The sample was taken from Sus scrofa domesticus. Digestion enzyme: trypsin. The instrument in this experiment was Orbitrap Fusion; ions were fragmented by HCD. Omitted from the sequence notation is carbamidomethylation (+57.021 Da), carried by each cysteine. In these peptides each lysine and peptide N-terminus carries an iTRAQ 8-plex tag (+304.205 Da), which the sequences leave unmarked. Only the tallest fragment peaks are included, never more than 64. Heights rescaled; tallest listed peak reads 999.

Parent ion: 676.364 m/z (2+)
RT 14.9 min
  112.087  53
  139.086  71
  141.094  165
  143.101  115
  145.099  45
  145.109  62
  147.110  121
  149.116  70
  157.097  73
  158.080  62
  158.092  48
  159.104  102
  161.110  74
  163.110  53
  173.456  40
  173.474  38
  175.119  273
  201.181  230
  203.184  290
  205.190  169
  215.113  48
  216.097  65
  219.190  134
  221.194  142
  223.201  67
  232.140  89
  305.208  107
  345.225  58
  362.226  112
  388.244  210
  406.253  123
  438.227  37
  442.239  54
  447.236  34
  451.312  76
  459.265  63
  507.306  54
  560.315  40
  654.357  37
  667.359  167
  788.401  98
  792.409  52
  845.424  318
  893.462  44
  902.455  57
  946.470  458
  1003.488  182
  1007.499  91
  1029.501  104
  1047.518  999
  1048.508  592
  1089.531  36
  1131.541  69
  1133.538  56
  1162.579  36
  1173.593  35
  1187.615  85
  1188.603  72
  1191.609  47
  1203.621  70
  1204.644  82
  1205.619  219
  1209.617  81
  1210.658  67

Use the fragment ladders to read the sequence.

The precursor m/z of 676.364 at charge 2+ translates to a neutral mass of 1350.713 Da.

y-ion ladder, read starting at the C-terminus, from H2O plus a proton (19.018):
y1 175.119: +156.101 = R
y2 232.140: +57.021 = G
y3 345.225: +113.085 = L/I
y4 459.265: +114.040 = N
y5 560.315: +101.050 = T
y 788.401: +228.086 = a gap consistent with M + P, or N + N
y 845.424: +57.023 = G
y 946.470: +101.046 = T
Spacing between the final y ion and MH+: 405.25 = T with the terminal +304.21

b ions read from the N-terminal end; the starting point is a proton (1.007):
b1 406.253: +405.246 = T with the terminal +304.21
b2 507.306: +101.053 = T
b 792.409: +285.103 = a stretch that the mass alone does not identify
b 893.462: +101.053 = T
b 1007.499: +114.037 = N
Remaining mass between the last b ion and MH+ - H2O: 326.21 = a stretch that the mass alone does not identify

What the steps support is TTG<gap 228.086>TNLGR; they leave the rest open. Leu and Ile weigh the same, so both are written L.

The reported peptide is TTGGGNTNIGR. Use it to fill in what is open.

The gap of 228.086 is GGN, calculated 228.086.
The peptide's calculated mass is 1350.716 Da.

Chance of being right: 0.99
Assignments:
ion	m/z
y1	175.119
y2	232.140
y3	345.225
y4	459.265
y5	560.315
y8	788.401
y9	845.424
y10	946.470
b1	406.253
b2	507.306
b6	792.409
b7	893.462
b8	1007.499
y1-NH3	158.092
y2-NH3	215.113
y4-NH3	442.239
precursor-H2O++	667.359
internal-TGG	216.097
Imm-R-NH3	112.087